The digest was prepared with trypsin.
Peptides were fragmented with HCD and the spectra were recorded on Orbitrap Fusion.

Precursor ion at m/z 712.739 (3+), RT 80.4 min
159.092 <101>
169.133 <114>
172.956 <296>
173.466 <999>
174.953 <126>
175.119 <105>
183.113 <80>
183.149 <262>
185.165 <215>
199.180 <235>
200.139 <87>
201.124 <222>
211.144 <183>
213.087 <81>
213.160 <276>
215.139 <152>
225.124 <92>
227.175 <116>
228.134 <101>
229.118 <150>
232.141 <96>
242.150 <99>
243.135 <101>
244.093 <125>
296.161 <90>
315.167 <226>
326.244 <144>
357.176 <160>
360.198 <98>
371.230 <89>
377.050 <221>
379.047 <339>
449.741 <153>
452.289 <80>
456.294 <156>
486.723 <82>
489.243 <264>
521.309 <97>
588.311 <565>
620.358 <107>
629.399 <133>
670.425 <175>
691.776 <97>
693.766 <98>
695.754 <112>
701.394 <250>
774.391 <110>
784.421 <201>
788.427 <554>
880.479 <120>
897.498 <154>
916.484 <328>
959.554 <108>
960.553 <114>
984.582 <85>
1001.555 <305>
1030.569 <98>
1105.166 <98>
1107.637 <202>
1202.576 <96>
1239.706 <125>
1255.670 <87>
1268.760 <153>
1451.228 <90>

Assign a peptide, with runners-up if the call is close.
ISNIQDILPLLQSIVQEGR
Chance of being right: 99%

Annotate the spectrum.
y1 at 175.119, y2 at 232.141, y4 at 489.243, y5 at 588.311, y6 at 701.394, y7 at 788.427, y8 at 916.484, y11 at 1239.706, y11++ at 620.358, b2 at 201.124, b3 at 315.167, b7 at 784.421, b8 at 897.498, b10 at 1107.637, y8-H2O++ at 449.741, b2-H2O at 183.113, b8-NH3 at 880.479, IQD internal at 357.176, PLLQ internal at 452.289

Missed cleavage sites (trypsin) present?
Count: 0.

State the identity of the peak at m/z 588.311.
m/z 588.311 = y5; the last 5 residues (VQEGR), charge 1+.

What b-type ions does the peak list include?
b2, b3, b7, b8 and b10.